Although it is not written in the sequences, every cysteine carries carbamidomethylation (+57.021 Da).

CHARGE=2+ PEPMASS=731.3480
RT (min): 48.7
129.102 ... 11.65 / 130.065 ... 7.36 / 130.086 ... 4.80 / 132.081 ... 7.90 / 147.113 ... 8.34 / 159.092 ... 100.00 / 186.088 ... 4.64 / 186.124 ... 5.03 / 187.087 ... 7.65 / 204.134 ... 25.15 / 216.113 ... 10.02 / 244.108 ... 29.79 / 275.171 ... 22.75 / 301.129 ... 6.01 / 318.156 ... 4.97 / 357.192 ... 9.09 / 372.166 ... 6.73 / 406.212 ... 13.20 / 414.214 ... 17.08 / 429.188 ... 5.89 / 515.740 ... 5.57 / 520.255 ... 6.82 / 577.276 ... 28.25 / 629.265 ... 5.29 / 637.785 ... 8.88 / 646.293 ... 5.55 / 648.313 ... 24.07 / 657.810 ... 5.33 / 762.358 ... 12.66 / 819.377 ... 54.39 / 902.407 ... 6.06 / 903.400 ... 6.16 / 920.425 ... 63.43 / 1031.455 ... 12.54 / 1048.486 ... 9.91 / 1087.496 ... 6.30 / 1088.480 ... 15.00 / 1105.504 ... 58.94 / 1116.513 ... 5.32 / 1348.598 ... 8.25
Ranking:
  IGWGQTGNAGNMAGK (0.99)
Modified residues: none
Calculated monoisotopic mass: 1460.6830 Da
Backbone bonds with an ion: 14 of 14
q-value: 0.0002
Source protein: TonB-dependent receptor, plug (PBR_0911, D8DVB1)
Residues: 667-681
Residues whose order the peaks leave open: none
Fragment annotation:
147.113 → y1+
204.134 → y2+
275.171 → y3+
406.212 → y4+
520.255 → y5+
577.276 → y6+
648.313 → y7+
762.358 → y8+
819.377 → y9+
920.425 → y10+
1048.486 → y11+
1105.504 → y12+
646.293 → y13++
1348.598 → y14+
357.192 → b3+
414.214 → b4+
129.102 → y1-H2O+
130.086 → y1-NH3+
186.124 → y2-H2O+
902.407 → y10-H2O+
903.400 → y10-NH3+
1031.455 → y11-NH3+
515.740 → y11-H2O++
1087.496 → y12-H2O+
1088.480 → y12-NH3+
637.785 → y13-NH3++
186.088 → GQ internal
216.113 → GW-CO internal
244.108 → GW internal
301.129 → GWG internal
372.166 → WGQ internal
429.188 → GWGQ internal
159.092 → imm W

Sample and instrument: Biological source: Segatella baroniae B14. The sample: strain: B14; material: cells; medium: M2-B. Enzymatic digestion was performed using trypsin. Fragmentation: HCD; instrument: Q Exactive HF.